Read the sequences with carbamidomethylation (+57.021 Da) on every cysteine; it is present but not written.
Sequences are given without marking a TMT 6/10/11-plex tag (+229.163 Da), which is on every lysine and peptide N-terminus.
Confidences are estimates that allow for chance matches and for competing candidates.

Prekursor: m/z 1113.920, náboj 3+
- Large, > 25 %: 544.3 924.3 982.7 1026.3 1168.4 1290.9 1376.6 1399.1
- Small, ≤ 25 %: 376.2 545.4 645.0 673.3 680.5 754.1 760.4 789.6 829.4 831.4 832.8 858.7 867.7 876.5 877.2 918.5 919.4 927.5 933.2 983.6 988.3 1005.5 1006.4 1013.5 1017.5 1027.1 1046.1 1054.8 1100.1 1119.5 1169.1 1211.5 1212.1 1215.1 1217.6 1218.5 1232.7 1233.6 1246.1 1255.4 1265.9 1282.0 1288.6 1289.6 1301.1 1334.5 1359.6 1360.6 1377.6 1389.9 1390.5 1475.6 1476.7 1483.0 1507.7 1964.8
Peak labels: 376.2 y1, 544.3 y3, 673.3 y4, 760.4 y5, 831.4 y6, 918.5 y7, 1005.5 y8, 1119.5 y9, 1232.7 y10, 1289.6 y11, 1376.6 y12, 1475.6 y13, 829.4 b5, 1217.6 b9, 1288.6 b10, 645.0 b10++, 1359.6 b11, 680.5 b11++, 754.1 b12++, 789.6 b13++, 832.8 b14++, 876.5 b15++, 933.2 b16++, 982.7 b17++, 1054.8 b19++, 1168.4 b21++, 1211.5 b22++, 1255.4 b23++, 1290.9 b24++, 1334.5 b25++, 1399.1 b26++, 1483.0 b28++, 1246.1 b23-H2O++, 1389.9 b26-H2O++, 867.7 b15-H2O++ or b15-NH3++, 1026.3 b18++ or y19++, 1282.0 b24-H2O++ or b24-NH3++, 545.4 y3 13C, 919.4 y7 13C, 1006.4 y8 13C, 1218.5 b9 13C, 1233.6 y10 13C, 1360.6 b11 13C, 1476.7 y13 13C
Peptide: RAEQDSTTVAAFASSLVSGLNSSASEPAK [very strong]
Molecular formula: C136[13C]8H237N37[15N]2O51
Monoisotopic mass: 3338.7360 Da
Cleavages seen: 20 of 28
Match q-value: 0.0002
Organism: Homo sapiens

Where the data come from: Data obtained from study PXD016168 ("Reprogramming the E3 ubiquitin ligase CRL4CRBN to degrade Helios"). Organism(s): Homo sapiens. Experimental condition: run type: fraction series; strain: Jurkat; material: cells; health: T-cell acute lymphoblastic leukemia cell line; time: 4 hours; tmt channels: vehicle (DMSO) x3, ALV1 1 µM, ALV2 1 µM; fraction: 4. Proteolytic enzyme: trypsin. Fragment spectra were generated by CID and measured on Orbitrap Fusion Lumos. Fragment masses are of low resolution, good to about 0.5 m/z.